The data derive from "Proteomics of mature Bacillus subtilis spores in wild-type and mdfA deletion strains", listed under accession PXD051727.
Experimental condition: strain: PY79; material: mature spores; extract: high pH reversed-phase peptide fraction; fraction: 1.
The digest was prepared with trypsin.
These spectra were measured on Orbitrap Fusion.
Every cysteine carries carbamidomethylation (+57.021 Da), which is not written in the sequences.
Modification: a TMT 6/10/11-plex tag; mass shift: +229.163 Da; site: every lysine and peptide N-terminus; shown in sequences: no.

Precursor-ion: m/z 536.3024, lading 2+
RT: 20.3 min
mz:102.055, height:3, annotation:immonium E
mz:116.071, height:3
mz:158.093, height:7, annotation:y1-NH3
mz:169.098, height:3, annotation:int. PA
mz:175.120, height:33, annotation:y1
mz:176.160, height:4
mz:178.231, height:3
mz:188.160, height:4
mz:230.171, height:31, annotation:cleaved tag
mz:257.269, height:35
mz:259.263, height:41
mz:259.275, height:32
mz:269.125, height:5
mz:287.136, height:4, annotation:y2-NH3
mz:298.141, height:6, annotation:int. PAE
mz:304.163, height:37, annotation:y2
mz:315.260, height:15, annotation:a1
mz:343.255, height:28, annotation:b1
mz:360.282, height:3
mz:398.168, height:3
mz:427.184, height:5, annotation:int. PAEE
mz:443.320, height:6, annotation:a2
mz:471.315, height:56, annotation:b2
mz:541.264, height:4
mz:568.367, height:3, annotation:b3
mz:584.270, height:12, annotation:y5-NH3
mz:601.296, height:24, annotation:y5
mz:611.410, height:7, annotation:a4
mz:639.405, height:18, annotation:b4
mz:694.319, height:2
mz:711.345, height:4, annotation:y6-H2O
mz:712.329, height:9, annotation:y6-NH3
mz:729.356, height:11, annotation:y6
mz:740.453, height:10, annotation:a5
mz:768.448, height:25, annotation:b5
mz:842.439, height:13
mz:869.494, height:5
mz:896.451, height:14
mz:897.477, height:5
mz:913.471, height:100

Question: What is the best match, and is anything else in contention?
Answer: {"LQPAEER": 0.99}

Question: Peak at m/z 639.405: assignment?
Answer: The peak at m/z 639.405 comes from b4, that is, the first 4 residues (LQPA), charge 1+.

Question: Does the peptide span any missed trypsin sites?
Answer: None present.

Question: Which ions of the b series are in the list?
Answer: b1, b2, b3, b4 and b5.

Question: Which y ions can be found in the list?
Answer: y1, y2, y5 and y6.